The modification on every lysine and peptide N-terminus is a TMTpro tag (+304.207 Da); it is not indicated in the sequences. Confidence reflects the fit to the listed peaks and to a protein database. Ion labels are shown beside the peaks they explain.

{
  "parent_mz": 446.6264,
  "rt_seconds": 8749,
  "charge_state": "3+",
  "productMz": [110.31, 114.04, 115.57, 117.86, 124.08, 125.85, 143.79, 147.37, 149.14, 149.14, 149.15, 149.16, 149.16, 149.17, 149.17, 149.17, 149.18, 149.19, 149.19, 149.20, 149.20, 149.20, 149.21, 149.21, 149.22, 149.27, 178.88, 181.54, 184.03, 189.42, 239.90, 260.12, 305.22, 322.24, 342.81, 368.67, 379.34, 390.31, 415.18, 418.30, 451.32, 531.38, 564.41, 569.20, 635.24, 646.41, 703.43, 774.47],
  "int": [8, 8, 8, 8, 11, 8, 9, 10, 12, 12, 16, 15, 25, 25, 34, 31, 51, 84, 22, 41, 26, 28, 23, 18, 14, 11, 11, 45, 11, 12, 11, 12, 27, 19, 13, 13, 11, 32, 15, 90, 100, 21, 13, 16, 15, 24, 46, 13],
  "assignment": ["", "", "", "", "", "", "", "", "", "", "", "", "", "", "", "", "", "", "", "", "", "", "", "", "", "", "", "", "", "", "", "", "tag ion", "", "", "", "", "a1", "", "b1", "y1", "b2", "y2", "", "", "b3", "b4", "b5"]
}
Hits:
1. LLDGALK: almost certain
Modified residues: only the fixed ones
Monoisotopic mass: 1336.8575 Da
Precursor mass error: -0.1 ppm
Share of listed intensity explained: 32%
Bonds covered: 6 of 6
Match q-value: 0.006
From protein: CLIP-associating protein 2 (Clasp2, Q8BRT1)
Organism: Mus musculus
Neutral mass: 1336.857 Da
Order not fixed by the main ion series: none

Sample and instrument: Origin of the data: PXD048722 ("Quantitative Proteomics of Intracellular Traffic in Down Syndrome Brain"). Sample organism: Mus musculus. The study asks whether chronic fluoxetine treatment in young adulthood changes the synaptic proteome of the cerebral cortex in the Ts65Dn Down syndrome mouse model compared with euploid littermates. Male trisomic and euploid mice received fluoxetine or water from 28 to 88 days of age (4 per group), and synaptic fractions were compared by multiplexed quantitative proteomics. Recorded for this sample: strain: Ts65Dn x B6C3F1 offspring; material: cerebral cortex synaptic fraction; extract: Triton-insoluble synaptic fraction. Proteolytic enzyme: trypsin. The peptides were measured on Orbitrap Fusion.